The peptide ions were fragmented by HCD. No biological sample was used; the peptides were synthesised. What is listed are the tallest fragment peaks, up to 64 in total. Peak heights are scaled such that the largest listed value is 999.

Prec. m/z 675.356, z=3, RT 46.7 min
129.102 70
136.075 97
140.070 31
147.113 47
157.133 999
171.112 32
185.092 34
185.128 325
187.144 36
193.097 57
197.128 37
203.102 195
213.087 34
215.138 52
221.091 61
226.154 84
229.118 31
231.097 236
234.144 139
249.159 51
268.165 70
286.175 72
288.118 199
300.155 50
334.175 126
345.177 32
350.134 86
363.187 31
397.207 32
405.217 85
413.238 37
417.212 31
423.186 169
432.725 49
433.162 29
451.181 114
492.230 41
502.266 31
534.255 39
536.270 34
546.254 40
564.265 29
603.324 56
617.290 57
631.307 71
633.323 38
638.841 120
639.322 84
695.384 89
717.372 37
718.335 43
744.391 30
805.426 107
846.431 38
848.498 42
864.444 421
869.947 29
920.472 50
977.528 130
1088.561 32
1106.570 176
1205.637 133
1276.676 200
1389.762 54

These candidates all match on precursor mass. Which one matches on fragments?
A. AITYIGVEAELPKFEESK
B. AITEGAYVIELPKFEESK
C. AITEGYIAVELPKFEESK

Candidate C: AITEGYIAVELPKFEESK. Number of matched b and y ions: 12 for A, 13 for B and 19 for C.

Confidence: 0.99
Fragment assignments: y1-H2O at 129.102; immonium Y at 136.075; y1 at 147.113; a2 at 157.133; int AV at 171.112; b2 at 185.128; int IT-CO at 187.144; int GY-CO at 193.097; int IT-H2O at 197.128; int TE-CO at 203.102; int TE-H2O at 213.087; int IT at 215.138; int GY at 221.091; int PK at 226.154; int VE at 229.118; int TE at 231.097; y2 at 234.144; b3-H2O at 268.165; b3 at 286.175; int TEG at 288.118; int AVE at 300.155; int GYI at 334.175; y3-H2O at 345.177; int EGY at 350.134; y3 at 363.187; b4-H2O at 397.207; int IAVE at 413.238; y7++ at 432.725; int TEGY at 451.181; y4 at 492.230; int PKFE at 502.266; int KFEE at 534.255; y10++ at 603.324; b6-H2O at 617.290; int PKFEE at 631.307; y11++ at 638.841; y12++ at 695.384; int PKFEES at 718.335; y14++ at 805.426; y7-H2O at 846.431; y7 at 864.444; y15++ at 869.947; y16++ at 920.472; y8 at 977.528; y9-H2O at 1088.561; y9 at 1106.570; y10 at 1205.637; y11 at 1276.676; y12 at 1389.762